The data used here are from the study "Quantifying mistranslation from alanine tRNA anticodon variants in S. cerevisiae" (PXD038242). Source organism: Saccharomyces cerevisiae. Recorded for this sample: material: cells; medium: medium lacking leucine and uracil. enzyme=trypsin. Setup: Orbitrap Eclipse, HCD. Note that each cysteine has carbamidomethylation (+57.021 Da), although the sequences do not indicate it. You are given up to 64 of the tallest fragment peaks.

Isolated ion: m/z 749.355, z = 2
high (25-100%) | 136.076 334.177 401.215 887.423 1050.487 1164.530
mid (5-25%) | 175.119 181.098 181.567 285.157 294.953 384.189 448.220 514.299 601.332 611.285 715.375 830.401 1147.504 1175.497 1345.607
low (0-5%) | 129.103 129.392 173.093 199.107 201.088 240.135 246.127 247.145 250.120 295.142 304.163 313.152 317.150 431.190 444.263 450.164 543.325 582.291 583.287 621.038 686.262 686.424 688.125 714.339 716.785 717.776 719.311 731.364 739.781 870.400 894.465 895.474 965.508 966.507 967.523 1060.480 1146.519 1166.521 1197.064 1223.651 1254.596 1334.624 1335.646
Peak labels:
175.119 → y1 +R
304.163 → y2 +E
401.215 → y3 +P
514.299 → y4 +L
601.332 → y5 +S
715.375 → y6 +N
830.401 → y7 +D
887.423 → y8 +G
1050.487 → y9 +Y
1164.530 → y10 +N
334.177 → b2 +YK(+42.01)
448.220 → b3 +N
611.285 → b4 +Y
384.189 → y3-NH3
870.400 → y8-NH3
1146.519 → y10-H2O
1147.504 → y10-NH3
317.150 → b2-NH3
431.190 → b3-NH3
583.287 → a4
285.157 → internal-K(+42.01)N
450.164 → internal-NYGD
136.076 → Imm-Y
Ranking:
  YK(+42.01)NYGDNSLPER: 0.99
Mods: acetylation on K2; Chemical formula: C65H96N18O23; Monoisotopic mass: 1496.6896 Da; Share of listed intensity explained: 75%; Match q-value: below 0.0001; Species: Saccharomyces cerevisiae; Measured neutral mass: 1496.695 Da; Order not fixed by the main ion series: Y1-K2